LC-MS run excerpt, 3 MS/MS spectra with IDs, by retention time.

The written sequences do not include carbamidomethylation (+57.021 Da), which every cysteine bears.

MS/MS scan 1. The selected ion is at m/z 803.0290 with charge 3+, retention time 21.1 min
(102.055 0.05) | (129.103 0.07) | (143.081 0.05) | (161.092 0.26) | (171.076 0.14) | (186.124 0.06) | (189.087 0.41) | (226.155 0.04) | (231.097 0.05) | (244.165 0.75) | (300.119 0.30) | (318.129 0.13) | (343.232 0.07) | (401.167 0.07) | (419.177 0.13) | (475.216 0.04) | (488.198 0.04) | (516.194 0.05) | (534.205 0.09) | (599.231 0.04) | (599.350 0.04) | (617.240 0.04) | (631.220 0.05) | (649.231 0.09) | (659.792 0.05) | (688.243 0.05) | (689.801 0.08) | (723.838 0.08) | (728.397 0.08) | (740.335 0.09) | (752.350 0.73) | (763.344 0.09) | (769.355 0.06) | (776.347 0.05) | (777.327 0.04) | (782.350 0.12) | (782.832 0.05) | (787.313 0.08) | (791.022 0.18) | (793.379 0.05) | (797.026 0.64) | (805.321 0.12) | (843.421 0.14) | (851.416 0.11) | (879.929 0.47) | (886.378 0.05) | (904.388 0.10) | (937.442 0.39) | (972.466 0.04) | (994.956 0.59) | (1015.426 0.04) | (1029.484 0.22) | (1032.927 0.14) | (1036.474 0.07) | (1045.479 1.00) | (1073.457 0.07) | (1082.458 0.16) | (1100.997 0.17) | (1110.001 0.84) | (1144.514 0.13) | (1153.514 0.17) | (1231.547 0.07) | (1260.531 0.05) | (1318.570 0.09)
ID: TSETDDGVVGKSSDGEDEQQVPK
Assignment confidence: very strong, 99%
Not ruled out: -
Monoisotopic mass: 2406.0670 Da
Mass error: -0.8 ppm
Cleavages seen: 20 of 22
Precursor neutral mass: 2406.065 Da
Order not shown by the fragments: P22-K23
Interpreted peaks:
244.165 y2
343.232 y3
599.350 y5
728.397 y6
843.421 y7
972.466 y8
1029.484 y9
1144.514 y10
1231.547 y11
1318.570 y12
659.792 y12²⁺
723.838 y13²⁺
752.350 y14²⁺
851.416 y16²⁺
879.929 y17²⁺
937.442 y18²⁺
994.956 y19²⁺
1045.479 y20²⁺
1110.001 y21²⁺
740.335 y21³⁺
1153.514 y22²⁺
189.087 b2
318.129 b3
419.177 b4
534.205 b5
649.231 b6
805.321 b8
904.388 b9
689.801 b14²⁺
782.832 b16²⁺
1032.927 b20²⁺
1082.458 b21²⁺
129.103 y1-H2O
226.155 y2-H2O
1036.474 y20-H2O²⁺
1100.997 y21-H2O²⁺
171.076 b2-H2O
300.119 b3-H2O
401.167 b4-H2O
516.194 b5-H2O
631.220 b6-H2O
688.243 b7-H2O
787.313 b8-H2O
886.378 b9-H2O
1073.457 b21-H2O²⁺
161.092 a2
777.327 a8
797.026 precursor-H2O³⁺
186.124 internal GK
231.097 internal ET
102.055 imm(E)

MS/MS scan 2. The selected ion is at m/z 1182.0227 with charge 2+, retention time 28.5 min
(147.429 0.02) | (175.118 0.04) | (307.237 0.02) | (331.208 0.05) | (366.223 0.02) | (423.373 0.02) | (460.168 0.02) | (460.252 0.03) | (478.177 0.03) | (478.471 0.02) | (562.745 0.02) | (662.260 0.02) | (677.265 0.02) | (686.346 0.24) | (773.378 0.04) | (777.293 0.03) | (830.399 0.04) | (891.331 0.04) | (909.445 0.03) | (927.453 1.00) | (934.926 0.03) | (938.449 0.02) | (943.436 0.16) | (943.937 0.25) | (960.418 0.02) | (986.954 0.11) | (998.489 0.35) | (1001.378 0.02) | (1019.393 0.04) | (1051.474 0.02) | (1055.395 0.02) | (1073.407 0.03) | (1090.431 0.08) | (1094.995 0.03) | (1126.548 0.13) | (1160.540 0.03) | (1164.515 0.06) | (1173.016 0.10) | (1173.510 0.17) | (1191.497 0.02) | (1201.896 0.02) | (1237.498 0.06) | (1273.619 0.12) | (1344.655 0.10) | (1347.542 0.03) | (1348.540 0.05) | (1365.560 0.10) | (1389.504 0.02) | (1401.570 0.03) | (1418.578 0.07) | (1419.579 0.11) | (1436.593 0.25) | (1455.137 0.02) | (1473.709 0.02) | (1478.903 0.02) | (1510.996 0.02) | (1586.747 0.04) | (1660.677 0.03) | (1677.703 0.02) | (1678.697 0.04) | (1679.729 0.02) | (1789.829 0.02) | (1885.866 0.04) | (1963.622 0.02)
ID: SSSESPSDNQAFQAPGSPEEGVR
Assignment confidence: very strong, 99%
Not ruled out: -
Monoisotopic mass: 2362.0309 Da
Mass error: -0.0 ppm
Cleavages seen: 18 of 22
Precursor neutral mass: 2362.031 Da
Order not shown by the fragments: P6-S7, P18-E19, G21-V22
Interpreted peaks:
175.118 y1
331.208 y3
460.252 y4
686.346 y6
773.378 y7
830.399 y8
927.453 y9
998.489 y10
1126.548 y11
1273.619 y12
1344.655 y13
1586.747 y15
1885.866 y18
943.436 y18²⁺
986.954 y19²⁺
1051.474 y20²⁺
1094.995 y21²⁺
478.177 b5
662.260 b7
777.293 b8
891.331 b9
1019.393 b10
1090.431 b11
1237.498 b12
1365.560 b13
1436.593 b14
1677.703 b17
909.445 y9-H2O
934.926 y18-NH3²⁺
460.168 b5-H2O
1001.378 b10-H2O
1073.407 b11-NH3
1347.542 b13-H2O
1348.540 b13-NH3
1418.578 b14-H2O
1660.677 b17-NH3
1173.016 precursor-H2O²⁺
1173.510 precursor-NH3²⁺
943.937 y18²⁺ isotope
1419.579 b14-H2O isotope
1678.697 b17 isotope

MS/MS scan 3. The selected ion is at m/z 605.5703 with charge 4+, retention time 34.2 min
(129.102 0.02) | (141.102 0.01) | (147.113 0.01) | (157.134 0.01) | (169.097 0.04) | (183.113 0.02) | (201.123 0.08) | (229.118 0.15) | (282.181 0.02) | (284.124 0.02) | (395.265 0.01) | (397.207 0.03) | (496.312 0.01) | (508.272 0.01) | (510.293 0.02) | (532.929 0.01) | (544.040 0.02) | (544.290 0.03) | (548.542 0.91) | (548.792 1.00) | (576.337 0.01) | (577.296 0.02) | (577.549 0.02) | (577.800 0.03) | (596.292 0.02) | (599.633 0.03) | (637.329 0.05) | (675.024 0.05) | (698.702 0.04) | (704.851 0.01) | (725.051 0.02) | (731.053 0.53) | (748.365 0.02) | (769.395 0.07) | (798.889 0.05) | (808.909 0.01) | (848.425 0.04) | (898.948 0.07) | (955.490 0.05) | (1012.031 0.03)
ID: IDPALLTVTSGKSIDDNSTKSEK
Assignment confidence: very strong, 99%
Not ruled out: -
Monoisotopic mass: 2418.2490 Da
Mass error: +1.3 ppm
Cleavages seen: 11 of 22
Precursor neutral mass: 2418.252 Da
Order not shown by the fragments: G11-E22
Interpreted peaks:
147.113 y1
704.851 y13²⁺
748.365 y14²⁺
798.889 y15²⁺
532.929 y15³⁺
848.425 y16²⁺
898.948 y17²⁺
599.633 y17³⁺
955.490 y18²⁺
637.329 y18³⁺
1012.031 y19²⁺
675.024 y19³⁺
698.702 y20³⁺
731.053 y21³⁺
548.542 y21⁴⁺
769.395 y22³⁺
577.296 y22⁴⁺
229.118 b2
397.207 b4
510.293 b5
129.102 y1-H2O
201.123 a2
282.181 internal PAL
284.124 internal DPA
395.265 internal PALL
496.312 internal PALLT
548.792 y21⁴⁺ isotope
577.549 y22⁴⁺ isotope
577.800 y22⁴⁺ 2nd isotope

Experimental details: The sample: run type: standard. Peptides were fragmented with HCD. Origin: chemical peptide synthesis.